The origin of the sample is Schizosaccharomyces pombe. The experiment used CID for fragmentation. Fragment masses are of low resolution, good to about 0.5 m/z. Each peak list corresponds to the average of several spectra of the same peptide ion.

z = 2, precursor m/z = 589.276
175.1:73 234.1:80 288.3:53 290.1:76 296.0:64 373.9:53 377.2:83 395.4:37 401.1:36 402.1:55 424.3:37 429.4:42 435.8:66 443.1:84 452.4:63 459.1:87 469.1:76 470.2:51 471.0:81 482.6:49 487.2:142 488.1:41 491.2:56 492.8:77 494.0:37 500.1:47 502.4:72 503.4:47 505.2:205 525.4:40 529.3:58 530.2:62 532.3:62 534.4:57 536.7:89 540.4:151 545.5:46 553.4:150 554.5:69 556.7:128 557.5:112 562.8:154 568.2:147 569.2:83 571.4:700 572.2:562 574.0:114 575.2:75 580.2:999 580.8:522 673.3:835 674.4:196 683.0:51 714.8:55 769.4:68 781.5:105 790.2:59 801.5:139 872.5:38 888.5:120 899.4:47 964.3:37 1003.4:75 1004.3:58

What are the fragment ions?
288.3 y2 | 290.1 b3 | 377.2 b4 | 487.2 b5-H2O | 488.1 b5-H2O+i | 505.2 b5 | 580.2 precursor-H2O²⁺ | 673.3 y6 | 674.4 y6+i | 801.5 y7 | 888.5 y8

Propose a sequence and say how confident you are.
SSDSQSPSNLR
Estimated probability: 99%

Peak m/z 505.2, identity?
Assignment for m/z 505.2: b5, i.e. the first 5 residues (SSDSQ), charge 1+.

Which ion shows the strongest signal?
At m/z 580.2: precursor-H2O²⁺, corresponding to the whole peptide after loss of water.

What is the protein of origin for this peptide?
THO complex subunit 2 (tho2, Q09779), residues 1572 to 1582.

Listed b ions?
b3, b4 and b5.